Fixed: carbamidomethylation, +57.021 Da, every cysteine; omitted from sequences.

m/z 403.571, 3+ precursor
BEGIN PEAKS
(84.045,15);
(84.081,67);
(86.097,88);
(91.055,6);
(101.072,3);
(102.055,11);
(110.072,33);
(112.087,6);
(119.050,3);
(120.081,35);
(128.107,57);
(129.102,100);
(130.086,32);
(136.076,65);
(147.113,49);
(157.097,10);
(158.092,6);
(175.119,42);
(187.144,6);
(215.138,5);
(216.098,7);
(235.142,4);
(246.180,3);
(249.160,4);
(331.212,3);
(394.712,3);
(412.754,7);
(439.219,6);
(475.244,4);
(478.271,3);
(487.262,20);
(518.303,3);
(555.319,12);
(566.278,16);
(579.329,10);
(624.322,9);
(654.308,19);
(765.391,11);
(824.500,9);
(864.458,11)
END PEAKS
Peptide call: VGVEPRPEVVK
Confidence: very strong, 99%
Not ruled out: none in contention
Mods: none
Chemical formula: C54H93N15O16
Calculated mass: 1207.6925 Da
Intensity explained: 43%
Annotated peaks: immonium E-H2O = 84.045, immonium K-NH3 = 84.081, immonium E = 102.055, immonium R-NH3 = 112.087, a2+ = 129.102, y1-NH3+ = 130.086, y1+ = 147.113, b2+ = 157.097, y2+ = 246.180, y7++ = 412.754, y10++ = 555.319, PRPEV internal = 579.329, y7+ = 824.500, b8+ = 864.458

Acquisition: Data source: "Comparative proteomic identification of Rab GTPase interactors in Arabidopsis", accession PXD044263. organism=Arabidopsis thaliana. Conditions of this sample: strain: Col-0; material: roots; treatment: naphthyl acetic acid; dose: 5 µM; time: 3 days after treatment (17 days growth); medium: 0.3x Murashige and Skoog, 1% sucrose, liquid; extract: anti-GFP co-immunoprecipitation of crosslinked microsomes. The enzyme used for digestion was trypsin. Data were collected on Q Exactive.